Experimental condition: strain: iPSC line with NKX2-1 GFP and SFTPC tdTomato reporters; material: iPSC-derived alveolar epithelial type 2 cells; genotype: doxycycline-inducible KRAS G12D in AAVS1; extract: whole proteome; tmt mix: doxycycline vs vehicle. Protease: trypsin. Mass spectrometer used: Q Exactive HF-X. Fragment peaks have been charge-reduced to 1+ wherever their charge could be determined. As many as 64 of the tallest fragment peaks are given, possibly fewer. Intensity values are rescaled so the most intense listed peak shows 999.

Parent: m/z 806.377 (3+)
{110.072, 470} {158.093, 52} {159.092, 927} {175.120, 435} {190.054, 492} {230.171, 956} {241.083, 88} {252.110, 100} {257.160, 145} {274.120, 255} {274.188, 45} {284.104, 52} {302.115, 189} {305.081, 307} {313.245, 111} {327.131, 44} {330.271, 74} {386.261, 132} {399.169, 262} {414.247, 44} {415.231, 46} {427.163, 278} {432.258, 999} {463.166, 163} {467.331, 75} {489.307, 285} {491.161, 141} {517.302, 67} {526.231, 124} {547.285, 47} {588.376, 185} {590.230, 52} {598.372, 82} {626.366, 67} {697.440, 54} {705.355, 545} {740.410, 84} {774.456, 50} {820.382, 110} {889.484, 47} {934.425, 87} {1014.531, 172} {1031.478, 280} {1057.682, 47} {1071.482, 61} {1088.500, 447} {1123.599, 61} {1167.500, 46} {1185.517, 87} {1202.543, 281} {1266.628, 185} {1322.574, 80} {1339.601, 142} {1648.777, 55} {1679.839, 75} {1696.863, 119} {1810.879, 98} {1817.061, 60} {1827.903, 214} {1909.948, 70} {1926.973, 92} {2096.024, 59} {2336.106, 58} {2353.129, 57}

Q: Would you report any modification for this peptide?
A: Yes. The peptide carries the following: acetylation on the N-terminus, oxidation on M1 and a TMT 6/10/11-plex tag on K6.

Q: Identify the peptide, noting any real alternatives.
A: (ac)-M(ox)DWVMK(tmt)HNGPNDASDGTVR (0.99)

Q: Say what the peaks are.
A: {"432.258": "y4", "230.171": "whole tag", "159.092": "W immonium", "705.355": "y7", "190.054": "b1", "110.072": "H immonium", "1088.500": "y11", "175.120": "y1", "305.081": "b2", "489.307": "int(MK(tmt))", "1202.543": "y12", "1031.478": "y10", "427.163": "b3-CH4SO", "274.120": "int(DW-CO)", "1827.903": "y15", "302.115": "int(DW)", "588.376": "int(VMK(tmt))", "1014.531": "b6-CH4SO", "463.166": "a3", "257.160": "y2-NH3", "1339.601": "y13", "491.161": "b3", "526.231": "b4-CH4SO", "1696.863": "y14", "820.382": "y8", "252.110": "int(HN)", "1810.879": "y15-NH3", "1926.973": "y16", "241.083": "b2-CH4SO", "1185.517": "y12-NH3", "934.425": "y9", "740.410": "int(MK(tmt)HN)", "1322.574": "y13-NH3", "1679.839": "y14-NH3", "1909.948": "y16-NH3", "626.366": "int(MK(tmt)H)", "1071.482": "y11-NH3", "2096.024": "y17-NH3", "1648.777": "b12-CH4SO", "158.093": "y1-NH3", "590.230": "b4", "774.456": "int(WVMK(tmt))", "547.285": "y5", "415.231": "y4-NH3", "274.188": "y2", "327.131": "int(PND)", "414.247": "y4-H2O"}